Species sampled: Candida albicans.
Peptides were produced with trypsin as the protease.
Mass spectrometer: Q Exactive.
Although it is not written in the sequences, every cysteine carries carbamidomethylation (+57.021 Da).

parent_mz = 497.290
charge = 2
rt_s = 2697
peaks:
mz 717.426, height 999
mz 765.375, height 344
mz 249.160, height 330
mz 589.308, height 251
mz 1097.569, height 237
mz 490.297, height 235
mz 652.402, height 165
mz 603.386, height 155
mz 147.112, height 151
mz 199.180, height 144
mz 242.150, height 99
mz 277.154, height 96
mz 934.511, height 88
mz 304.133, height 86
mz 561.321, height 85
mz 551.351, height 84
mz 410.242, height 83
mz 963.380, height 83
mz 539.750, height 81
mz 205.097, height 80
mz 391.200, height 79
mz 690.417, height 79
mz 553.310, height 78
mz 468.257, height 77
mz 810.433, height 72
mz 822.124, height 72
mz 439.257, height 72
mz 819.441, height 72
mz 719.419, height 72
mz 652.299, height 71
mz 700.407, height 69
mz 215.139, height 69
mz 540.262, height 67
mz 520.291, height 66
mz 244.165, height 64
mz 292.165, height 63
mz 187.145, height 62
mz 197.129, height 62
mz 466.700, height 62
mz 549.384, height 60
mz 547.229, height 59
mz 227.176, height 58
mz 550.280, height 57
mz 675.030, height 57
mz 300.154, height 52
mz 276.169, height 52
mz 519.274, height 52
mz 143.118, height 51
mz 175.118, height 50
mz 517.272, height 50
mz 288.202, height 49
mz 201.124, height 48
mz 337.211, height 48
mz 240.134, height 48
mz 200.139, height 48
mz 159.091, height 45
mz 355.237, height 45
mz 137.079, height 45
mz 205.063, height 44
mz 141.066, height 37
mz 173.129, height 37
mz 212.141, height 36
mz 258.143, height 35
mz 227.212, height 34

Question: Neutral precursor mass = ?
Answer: Computed: 992.565 Da. Method: (m/z − 1.00728) × 2.

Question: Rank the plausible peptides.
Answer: YLNITLTR
Match confidence: 98%
Alternative assignments: none close

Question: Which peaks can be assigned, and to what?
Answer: y1 (175.118) | y2 (276.169) | y4 (490.297) | y5 (603.386) | y6 (717.426) | b2 (277.154) | b3 (391.200) | b6-H2O (700.407) | a2 (249.160)

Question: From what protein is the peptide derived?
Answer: CTP synthase (URA7, Q5AK79), residues 77 to 84.